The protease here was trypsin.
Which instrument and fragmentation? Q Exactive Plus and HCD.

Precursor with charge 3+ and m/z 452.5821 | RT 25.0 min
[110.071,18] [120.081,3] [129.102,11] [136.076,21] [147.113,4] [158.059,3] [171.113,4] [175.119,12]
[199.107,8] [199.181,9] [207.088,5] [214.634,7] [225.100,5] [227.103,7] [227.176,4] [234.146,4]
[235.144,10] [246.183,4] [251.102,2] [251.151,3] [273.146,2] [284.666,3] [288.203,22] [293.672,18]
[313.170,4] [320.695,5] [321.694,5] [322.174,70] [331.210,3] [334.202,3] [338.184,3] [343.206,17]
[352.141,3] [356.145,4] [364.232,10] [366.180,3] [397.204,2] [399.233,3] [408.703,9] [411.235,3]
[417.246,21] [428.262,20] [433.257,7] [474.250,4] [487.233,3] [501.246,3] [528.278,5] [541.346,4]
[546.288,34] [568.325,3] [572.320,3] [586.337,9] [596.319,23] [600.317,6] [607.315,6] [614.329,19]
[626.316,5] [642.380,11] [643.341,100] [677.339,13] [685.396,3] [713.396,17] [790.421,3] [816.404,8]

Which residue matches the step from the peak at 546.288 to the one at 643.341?
Between the peaks lies a gap of 97.053, matching proline (P), for which the residue mass is 97.053.

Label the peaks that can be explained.
643.341 y5, 322.174 y5++, 546.288 y4, 596.319 b5-H2O, 288.203 y2, 136.076 imm. Y, 417.246 y3, 614.329 b5, 110.071 imm. H, 713.396 b6, 175.119 y1, 364.232 b3, 199.181 a2, 586.337 a5, 199.107 int(PE-CO), 433.257 b4-H2O, 227.103 int(PE), 528.278 y4-H2O, 225.100 int(HS), 207.088 int(HS-H2O), 626.316 y5-NH3, 313.170 y5-H2O++, 356.145 int(PEE), 227.176 b2, 338.184 int(LHS), 487.233 int(HSYV), 501.246 int(LHSY), 399.233 y3-H2O, 251.151 int(LH), 251.102 int(SY)

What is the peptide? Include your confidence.
ILHSYVPEEIR 99%

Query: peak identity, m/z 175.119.
What appears at m/z 175.119 is y1, namely the last residue (R), charge 1+.

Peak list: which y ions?
y1, y2, y3, y4 and y5.

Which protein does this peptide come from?
5-cytosine rRNA methyltransferase NSUN4 (NSUN4, Q96CB9), residues 216 to 226.

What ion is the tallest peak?
m/z 643.341 is identified as y5, representing the last 5 residues (PEEIR), charge 1+.